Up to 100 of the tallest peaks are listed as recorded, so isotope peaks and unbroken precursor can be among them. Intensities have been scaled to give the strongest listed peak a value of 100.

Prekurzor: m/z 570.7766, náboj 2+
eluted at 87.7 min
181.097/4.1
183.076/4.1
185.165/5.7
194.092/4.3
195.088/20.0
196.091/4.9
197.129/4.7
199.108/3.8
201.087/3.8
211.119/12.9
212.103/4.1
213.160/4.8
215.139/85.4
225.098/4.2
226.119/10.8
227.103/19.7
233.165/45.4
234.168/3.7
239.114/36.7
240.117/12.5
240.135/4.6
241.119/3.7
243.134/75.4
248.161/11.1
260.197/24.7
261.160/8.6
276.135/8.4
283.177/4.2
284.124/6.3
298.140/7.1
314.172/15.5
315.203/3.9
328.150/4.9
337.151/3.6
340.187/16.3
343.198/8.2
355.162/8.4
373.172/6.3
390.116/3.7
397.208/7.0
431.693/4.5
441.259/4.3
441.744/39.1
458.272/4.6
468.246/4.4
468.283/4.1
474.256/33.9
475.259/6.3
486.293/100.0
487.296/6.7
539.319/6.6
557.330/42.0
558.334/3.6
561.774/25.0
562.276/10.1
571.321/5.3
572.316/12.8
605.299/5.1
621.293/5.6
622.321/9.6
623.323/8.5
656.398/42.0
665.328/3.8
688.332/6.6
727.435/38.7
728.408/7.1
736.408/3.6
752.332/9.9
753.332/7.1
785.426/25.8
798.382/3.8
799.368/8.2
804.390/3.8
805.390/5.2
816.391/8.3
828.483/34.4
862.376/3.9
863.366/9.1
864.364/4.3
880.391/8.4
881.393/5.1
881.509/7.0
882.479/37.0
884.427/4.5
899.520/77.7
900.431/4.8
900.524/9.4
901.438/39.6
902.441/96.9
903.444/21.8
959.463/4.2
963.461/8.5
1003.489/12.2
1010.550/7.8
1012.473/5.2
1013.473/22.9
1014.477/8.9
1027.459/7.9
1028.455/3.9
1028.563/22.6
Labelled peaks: 233.165 = a2, 474.256 = y4, 561.774 = prec-18(2+), 248.161 = y2, 562.276 = prec-18(2+) isotope, 752.332 = y6, 863.366 = y7-17, 261.160 = b2, 963.461 = y8-64, 880.391 = y7, 816.391 = y7-64, 1027.459 = y8, 753.332 = y6 isotope, 688.332 = y6-64, 475.259 = y4 isotope, 621.293 = y5, 881.393 = y7 isotope, 431.693 = y7-18(2+), 864.364 = y7-17 isotope, 1028.455 = y8 isotope, 862.376 = y7-18, 234.168 = a2 isotope
Possible identities: {"IFQMM(ox)PETK": 0.60, "IFQM(ox)MPETK": 0.30}
These differ only in where the modification sits.
Protein: Outer membrane protein OmpH (ompH, Q8KFR8)
Measured neutral mass: 1139.539 Da

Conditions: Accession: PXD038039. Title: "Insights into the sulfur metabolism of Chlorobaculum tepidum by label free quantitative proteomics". Sample from Chlorobaculum tepidum TLS. Protein digestion was performed with trypsin. For these spectra the fragmentation method was HCD.